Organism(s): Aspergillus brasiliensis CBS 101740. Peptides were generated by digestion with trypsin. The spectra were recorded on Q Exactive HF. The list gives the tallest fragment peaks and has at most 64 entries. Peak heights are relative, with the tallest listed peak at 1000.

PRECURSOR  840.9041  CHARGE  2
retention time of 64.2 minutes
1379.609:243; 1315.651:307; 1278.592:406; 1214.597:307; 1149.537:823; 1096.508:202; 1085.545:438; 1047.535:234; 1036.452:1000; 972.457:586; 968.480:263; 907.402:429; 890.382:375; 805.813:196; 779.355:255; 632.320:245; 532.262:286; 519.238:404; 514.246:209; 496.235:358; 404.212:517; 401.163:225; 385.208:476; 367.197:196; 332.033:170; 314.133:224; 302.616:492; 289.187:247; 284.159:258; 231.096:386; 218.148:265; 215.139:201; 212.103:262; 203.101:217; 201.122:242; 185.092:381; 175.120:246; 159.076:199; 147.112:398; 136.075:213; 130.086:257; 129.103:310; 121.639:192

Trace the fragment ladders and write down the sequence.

The neutral mass of the precursor (m/z 840.9041, 2+) is 1679.794 Da.

Series: y; read from: C-terminus; start: water plus a proton (19.018):
y1 147.112: +128.094 = K
y2 218.148: +71.036 = A
y3 289.187: +71.039 = A
y4 404.212: +115.025 = D
y5 519.238: +115.026 = D
y6 632.320: +113.082 = L/I
y7 779.355: +147.035 = M(+15.99)
y8 907.402: +128.047 = Q
y9 1036.452: +129.050 = E
y10 1149.537: +113.085 = L/I
y11 1278.592: +129.055 = E
What remains between the final y ion and the whole peptide (MH+)? 402.21 = unidentified residues

We read the b series from the N-terminus, starting from a proton (1.007):
b2 201.122: +200.115 = a gap that fits L/I + S, or T + V (order open)
b ion 532.262: +331.140 = unidentified residues

Joining the ladders at b 201.122 and y 1278.592: 202.09 = a gap that fits A + M, or T + T (order open)

Partial sequence: <gap 200.115><gap 202.09>ELEQM[Oxidation]LDDAAK. Any L could be I.

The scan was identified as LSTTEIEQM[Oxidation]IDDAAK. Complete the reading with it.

The gap of 200.115 is LS, calculated 200.116.
The gap of 202.09 is TT, calculated 202.095.
Peptide mass: 1679.792 Da (calculated).

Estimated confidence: firm
Peak labels:
ion	m/z
y1	147.112
y2	218.148
y3	289.187
y4	404.212
y5	519.238
y6	632.320
y7	779.355
y8	907.402
y9	1036.452
y10	1149.537
y11	1278.592
y12	1379.609
b2	201.122
b5	532.262
y1-H2O	129.103
y1-NH3	130.086
y8-NH3	890.382
y9-CH4SO	972.457
y10-CH4SO	1085.545
b3-H2O	284.159
b4-H2O	385.208
b5-H2O	514.246
internal-TT-H2O	185.092
internal-TT	203.101
internal-TE	231.096